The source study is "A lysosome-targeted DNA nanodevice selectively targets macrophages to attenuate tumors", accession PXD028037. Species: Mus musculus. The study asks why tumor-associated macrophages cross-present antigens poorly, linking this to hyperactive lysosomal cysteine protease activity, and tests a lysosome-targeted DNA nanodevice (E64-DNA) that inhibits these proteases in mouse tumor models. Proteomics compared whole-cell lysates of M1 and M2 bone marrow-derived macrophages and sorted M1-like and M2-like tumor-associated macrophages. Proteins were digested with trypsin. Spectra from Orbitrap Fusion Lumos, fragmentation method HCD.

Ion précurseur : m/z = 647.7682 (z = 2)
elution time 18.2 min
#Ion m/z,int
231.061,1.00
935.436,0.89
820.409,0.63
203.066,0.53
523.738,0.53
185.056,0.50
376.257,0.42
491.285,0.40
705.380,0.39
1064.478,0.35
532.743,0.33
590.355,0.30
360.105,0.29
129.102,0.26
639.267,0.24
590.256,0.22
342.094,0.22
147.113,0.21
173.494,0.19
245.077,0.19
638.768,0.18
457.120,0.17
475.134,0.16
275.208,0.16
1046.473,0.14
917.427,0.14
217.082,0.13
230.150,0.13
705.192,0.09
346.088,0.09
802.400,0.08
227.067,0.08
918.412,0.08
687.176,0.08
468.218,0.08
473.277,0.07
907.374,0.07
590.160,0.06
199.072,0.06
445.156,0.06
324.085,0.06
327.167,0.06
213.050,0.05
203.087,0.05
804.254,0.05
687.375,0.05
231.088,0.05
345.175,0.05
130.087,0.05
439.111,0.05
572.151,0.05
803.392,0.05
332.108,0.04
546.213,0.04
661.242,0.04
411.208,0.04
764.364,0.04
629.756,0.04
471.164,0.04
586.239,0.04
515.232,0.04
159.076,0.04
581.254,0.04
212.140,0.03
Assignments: 231.061: b2, 935.436: y8, 820.409: y7, 203.066: a2, 523.738: y9-H2O++, 376.257: y3, 491.285: y4, 705.380: y6, 1064.478: y9, 532.743: y9++, 590.355: y5, 360.105: b3, 129.102: y1-H2O, 639.267: precursor-H2O++ isotope, 590.256: y10++, 342.094: b3-H2O, 147.113: y1, 245.077: DE internal, 638.768: precursor-H2O++, 457.120: b4-H2O, 475.134: b4, 275.208: y2, 1046.473: y9-H2O, 917.427: y8-H2O, 217.082: DT internal, 230.150: TK internal, 705.192: b6, 346.088: DDD internal, 802.400: y7-H2O, 227.067: DE-H2O internal, 918.412: y8-NH3, 687.176: b6-H2O, 468.218: y8++, 473.277: y4-H2O, 590.160: b5, 199.072: DT-H2O internal, 445.156: DDDV internal, 213.050: b2-H2O, 804.254: b7, 687.375: y6-H2O, 130.087: y1-NH3, 572.151: b5-H2O, 332.108: a3, 581.254: y10-H2O++, 212.140: TK-H2O internal
Match: DDEDDDVDTKK
How sure: 99%
Mods: none
Theoretical neutral mass: 1293.5208 Da
Explained intensity: 87%
Cleavages seen: 10 of 10
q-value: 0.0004
Cleavage: one end was not made by the enzyme
Order taken from the database: none